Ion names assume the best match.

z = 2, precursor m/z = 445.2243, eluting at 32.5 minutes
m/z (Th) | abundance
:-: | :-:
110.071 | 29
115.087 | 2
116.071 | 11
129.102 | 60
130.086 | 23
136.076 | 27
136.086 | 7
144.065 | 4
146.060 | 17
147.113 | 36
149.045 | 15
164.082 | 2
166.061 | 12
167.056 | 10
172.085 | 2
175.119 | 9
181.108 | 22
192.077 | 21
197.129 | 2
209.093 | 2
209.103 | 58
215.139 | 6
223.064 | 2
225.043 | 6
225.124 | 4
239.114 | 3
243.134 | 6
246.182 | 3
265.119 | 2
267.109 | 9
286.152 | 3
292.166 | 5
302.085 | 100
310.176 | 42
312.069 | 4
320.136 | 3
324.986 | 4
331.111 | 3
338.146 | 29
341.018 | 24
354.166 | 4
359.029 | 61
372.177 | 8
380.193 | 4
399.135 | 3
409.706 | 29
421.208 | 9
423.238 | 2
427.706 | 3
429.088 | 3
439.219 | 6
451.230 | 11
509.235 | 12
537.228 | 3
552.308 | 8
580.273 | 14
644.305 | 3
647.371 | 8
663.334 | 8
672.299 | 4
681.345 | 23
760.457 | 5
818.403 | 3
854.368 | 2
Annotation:
110.071	immonium H
129.102	y1-18
130.086	y1-17
136.076	immonium Y
147.113	y1
181.108	a2
209.103	b2
215.139	int. EI-28
225.124	int. EI-18
239.114	int. HE-28
243.134	int. EI
267.109	int. HE
292.166	y2-18
310.176	y2
320.136	b3-18
338.146	b3
354.166	int. EIE-18
372.177	int. EIE
380.193	int. HEI
409.706	y6^2
421.208	y3-18
423.238	a4
439.219	y3
451.230	b4
509.235	int. HEIE
552.308	y4
580.273	b5
663.334	y5-18
681.345	y5
818.403	y6
First choice: AHEIEYK
ID confidence: confident, 99%
Modifications: none
Molecular formula: C40H60N10O13
Precursor error: -0.1 ppm
Matched intensity: 58%
Protein: TIGR00266 family protein (GQ588_08500, A0A857DH61)
Position in protein: 4-10
Organism: Dehalobacter restrictus
Observed mass: 888.434 Da
Residues whose order the peaks leave open: none

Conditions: Organism of origin: Dehalobacter restrictus. Proteins were subjected to digestion with trypsin. Note that the data were acquired on Orbitrap Exploris 480 with HCD fragmentation.